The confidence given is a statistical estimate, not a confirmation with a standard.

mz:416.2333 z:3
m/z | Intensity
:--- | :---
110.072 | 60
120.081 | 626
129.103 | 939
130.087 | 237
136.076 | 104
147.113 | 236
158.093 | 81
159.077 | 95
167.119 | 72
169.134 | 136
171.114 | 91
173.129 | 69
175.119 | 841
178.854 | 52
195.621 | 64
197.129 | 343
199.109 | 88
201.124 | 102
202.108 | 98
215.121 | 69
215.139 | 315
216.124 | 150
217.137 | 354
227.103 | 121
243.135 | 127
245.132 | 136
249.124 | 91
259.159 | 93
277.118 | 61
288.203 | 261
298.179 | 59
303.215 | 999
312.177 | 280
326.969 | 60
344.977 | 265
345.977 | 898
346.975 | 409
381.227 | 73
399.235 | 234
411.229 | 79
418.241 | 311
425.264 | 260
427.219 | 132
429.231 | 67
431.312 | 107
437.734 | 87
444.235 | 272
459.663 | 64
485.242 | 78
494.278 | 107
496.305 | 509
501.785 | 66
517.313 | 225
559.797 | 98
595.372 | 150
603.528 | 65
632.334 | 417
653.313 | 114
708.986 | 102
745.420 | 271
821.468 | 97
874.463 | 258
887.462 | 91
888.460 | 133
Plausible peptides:
1) KMLELDVDKR | 99%
Mods: none; Calculated monoisotopic mass: 1245.6751 Da; Cleavages seen: 9 of 9; Source protein: Mitogen-activated protein kinase 13 (MAPK13, O15264); Protein's organism: Homo sapiens
Ion assignments: y2 = 303.215 | y1 = 175.119 | y5 = 632.334 | y3 = 418.241 | y6 = 745.420 | y7 = 874.463 | y4 = 517.313 | y8++ = 494.278 | y9++ = 559.797 | y4++ = 259.159 | y7++ = 437.734 | y1-NH3 = 158.093 | b4-NH3 = 485.242

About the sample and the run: The biological source of the sample is Homo sapiens. Method used for fragmentation: HCD.